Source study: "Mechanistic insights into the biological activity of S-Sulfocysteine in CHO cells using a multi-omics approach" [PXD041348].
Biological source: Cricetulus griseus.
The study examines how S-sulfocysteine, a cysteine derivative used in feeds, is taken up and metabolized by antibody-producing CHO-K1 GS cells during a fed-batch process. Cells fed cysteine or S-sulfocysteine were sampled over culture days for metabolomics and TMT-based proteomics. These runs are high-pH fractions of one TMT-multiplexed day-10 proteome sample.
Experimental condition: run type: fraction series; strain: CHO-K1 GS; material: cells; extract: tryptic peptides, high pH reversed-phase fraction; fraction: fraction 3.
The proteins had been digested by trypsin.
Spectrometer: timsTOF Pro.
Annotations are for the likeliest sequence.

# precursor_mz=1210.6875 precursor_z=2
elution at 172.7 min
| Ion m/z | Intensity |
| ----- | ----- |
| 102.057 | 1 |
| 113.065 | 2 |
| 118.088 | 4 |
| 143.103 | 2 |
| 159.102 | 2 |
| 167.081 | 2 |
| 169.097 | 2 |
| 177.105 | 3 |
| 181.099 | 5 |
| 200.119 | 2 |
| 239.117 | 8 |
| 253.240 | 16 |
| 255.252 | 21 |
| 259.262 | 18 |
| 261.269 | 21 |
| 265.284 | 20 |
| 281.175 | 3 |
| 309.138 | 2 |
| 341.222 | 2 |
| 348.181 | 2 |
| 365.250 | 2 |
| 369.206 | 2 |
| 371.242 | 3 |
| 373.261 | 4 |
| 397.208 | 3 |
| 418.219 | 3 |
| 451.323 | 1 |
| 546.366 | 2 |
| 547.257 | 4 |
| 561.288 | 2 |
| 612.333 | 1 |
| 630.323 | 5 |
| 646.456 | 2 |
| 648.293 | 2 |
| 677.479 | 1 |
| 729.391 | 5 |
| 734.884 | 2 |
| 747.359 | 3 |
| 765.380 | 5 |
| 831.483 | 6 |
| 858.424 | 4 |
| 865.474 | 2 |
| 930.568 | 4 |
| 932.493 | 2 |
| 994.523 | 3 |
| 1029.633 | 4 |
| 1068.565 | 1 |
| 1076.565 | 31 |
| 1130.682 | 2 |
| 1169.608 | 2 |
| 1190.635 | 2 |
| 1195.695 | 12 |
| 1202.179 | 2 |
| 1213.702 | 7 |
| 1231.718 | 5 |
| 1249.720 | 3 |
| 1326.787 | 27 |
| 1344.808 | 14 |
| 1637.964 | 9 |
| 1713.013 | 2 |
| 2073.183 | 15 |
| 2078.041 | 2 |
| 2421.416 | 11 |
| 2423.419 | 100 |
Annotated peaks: y1 +V at 118.088 | y3 +ET at 348.181 | y5 +NV at 561.288 | y7 +GF at 765.380 | y10 +PTI at 1076.565 | b2 +(tmtpro)-LQ at 546.366 | b5 +VGE at 831.483 | b6 +V at 930.568 | b7 +V at 1029.633 | b8 +T at 1130.682 | b9 +T at 1231.718 | b10 +I at 1344.808 | b14 at 1713.013 | b17 +FNV at 2073.183 | y7-H2O at 747.359 | b9-H2O at 1213.702 | b10-H2O at 1326.787 | b13-H2O at 1637.964 | parent-NH3++ at 1202.179 | int(PTIGFN) at 630.323
Possible sequences:
  (tmtpro)-LQVGEVVTTIPTIGFNVETV (confident)
PTMs: a TMTpro tag on the N-terminus
Molecular formula: C104[13C]7H183N23[15N]2O34
Theoretical neutral mass: 2419.3535 Da
Bond coverage: 12 of 19
Neutral mass: 2419.360 Da
Cleavage: one end was not made by the enzyme